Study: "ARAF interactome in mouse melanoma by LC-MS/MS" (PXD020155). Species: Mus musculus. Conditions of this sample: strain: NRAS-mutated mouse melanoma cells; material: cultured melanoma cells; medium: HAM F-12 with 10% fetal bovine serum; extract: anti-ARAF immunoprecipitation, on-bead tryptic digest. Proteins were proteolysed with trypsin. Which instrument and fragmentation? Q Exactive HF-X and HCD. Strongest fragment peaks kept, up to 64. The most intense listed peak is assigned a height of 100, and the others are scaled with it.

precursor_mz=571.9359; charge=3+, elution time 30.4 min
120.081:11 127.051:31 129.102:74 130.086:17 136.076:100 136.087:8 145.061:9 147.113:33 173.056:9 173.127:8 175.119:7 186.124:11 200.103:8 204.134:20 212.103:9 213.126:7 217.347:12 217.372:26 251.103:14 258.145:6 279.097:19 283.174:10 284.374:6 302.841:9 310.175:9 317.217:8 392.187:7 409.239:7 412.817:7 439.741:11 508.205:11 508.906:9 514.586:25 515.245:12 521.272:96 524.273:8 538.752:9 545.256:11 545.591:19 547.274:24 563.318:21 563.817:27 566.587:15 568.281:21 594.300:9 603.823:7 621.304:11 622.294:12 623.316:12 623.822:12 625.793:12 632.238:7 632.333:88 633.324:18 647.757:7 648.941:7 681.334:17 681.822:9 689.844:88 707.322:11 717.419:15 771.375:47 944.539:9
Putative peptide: GDYDGIGGRGDRSGFGK (highly likely)
Modified residues: none
Calculated mass: 1712.7867 Da
Precursor error: -0.5 ppm
Bond coverage: 7 of 16
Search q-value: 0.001
Protein match: ATP-dependent RNA helicase DDX3X (Ddx3x, Q62167)
Protein's organism: Mus musculus
Residues the ladder does not order: G1-D2, G7-F15
Ions assigned: y1 = 147.113 | y2 = 204.134 | y11²⁺ = 547.274 | y12²⁺ = 603.823 | y13²⁺ = 632.333 | y14²⁺ = 689.844 | y15²⁺ = 771.375 | y15³⁺ = 514.586 | b2 = 173.056 | y1-H2O = 129.102 | y1-NH3 = 130.086 | y2-H2O = 186.124 | y13-NH3²⁺ = 623.822 | y14-NH3²⁺ = 681.334 | a2 = 145.061 | internal DY-CO = 251.103 | internal DY = 279.097 | F immonium = 120.081 | Y immonium = 136.076